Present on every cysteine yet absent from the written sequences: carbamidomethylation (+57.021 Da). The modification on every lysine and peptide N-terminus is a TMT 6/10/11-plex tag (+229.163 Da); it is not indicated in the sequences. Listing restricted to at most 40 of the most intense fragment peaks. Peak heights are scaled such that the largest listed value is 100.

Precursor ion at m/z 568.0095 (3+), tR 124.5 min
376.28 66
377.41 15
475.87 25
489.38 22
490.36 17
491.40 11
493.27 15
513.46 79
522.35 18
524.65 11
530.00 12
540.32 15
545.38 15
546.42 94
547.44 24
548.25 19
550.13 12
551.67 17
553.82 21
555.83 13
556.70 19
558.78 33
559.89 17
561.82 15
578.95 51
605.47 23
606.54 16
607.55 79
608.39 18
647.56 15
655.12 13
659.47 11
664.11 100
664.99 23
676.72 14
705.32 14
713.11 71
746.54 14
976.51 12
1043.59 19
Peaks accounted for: 376.28 -> y1 +K, 489.38 -> y2 +L, 546.42 -> y3 +G, 659.47 -> y4 +I, 746.54 -> b5, 1043.59 -> b8 +PSL, 522.35 -> b8++, 578.95 -> b9++ +I, 607.55 -> b10++ +G, 664.11 -> b11++ +L, 513.46 -> b8-H2O++, 655.12 -> b11-H2O++, 377.41 -> y1 13C, 547.44 -> y3 13C
ID: LNSSDPSLIGLK
Conf.: 0.90
PTMs: only the fixed ones; Molecular formula: C70[13C]8H134N16[15N]2O23; Theoretical neutral mass: 1701.0078 Da; Cleavages seen: 5 of 11; Protein match: Probable ATP-dependent RNA helicase DDX20 (DDX20, Q9UHI6); Organism: Homo sapiens

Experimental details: Organism(s): Homo sapiens. The protease here was trypsin. Fragment spectra were generated by CID and measured on Orbitrap Fusion. Fragment m/z values are accurate only to about 0.5.